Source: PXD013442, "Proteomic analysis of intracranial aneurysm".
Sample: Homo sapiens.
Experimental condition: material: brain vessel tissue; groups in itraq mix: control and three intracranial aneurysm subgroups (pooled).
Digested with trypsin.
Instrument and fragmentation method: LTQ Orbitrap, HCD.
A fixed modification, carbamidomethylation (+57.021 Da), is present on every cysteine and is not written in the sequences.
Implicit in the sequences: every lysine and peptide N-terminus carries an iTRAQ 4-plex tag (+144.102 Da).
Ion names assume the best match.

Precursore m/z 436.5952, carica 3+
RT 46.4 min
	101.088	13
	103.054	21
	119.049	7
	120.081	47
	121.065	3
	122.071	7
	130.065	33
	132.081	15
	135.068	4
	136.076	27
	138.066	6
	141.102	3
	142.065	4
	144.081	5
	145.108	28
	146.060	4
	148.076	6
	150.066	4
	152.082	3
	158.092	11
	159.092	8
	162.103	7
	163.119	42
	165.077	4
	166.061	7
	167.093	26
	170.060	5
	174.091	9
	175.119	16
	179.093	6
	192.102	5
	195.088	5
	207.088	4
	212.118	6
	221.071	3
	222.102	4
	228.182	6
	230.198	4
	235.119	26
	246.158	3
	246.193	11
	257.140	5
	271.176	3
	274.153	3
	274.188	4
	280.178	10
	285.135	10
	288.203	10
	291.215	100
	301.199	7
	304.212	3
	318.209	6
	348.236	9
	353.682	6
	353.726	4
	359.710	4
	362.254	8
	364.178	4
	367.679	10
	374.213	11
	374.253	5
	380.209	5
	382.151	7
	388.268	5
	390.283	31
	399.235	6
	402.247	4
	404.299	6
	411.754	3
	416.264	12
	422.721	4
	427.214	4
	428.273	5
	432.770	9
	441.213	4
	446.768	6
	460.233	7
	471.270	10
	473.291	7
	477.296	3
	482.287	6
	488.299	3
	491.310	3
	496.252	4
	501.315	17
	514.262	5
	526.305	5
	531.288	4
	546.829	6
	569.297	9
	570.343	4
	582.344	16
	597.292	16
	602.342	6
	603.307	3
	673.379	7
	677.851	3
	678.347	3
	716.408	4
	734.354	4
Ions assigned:
mz,ion
120.081,imm F
145.108,tag ion
175.119,y1
416.264,y4
158.092,y1-NH3
159.092,imm W
473.291,y7^2
673.379,y6
399.235,y4-NH3
318.209,b3^2
482.287,b6^2
546.829,y8^2
602.342,y5
446.768,b5^2
353.726,b4^2
246.158,y2
Peptide: AFKAWAVAR [confident, 99%]
Mods: only the fixed ones | Chemical formula: C57[13C]6H98N16[15N]2O12 | Monoisotopic mass: 1306.7754 Da | Share of listed intensity explained: 19% | Protein: Albumin (ALB, P02768) | Protein positions: 234-242 | Neutral mass: 1306.764 Da | Order not shown by the fragments: none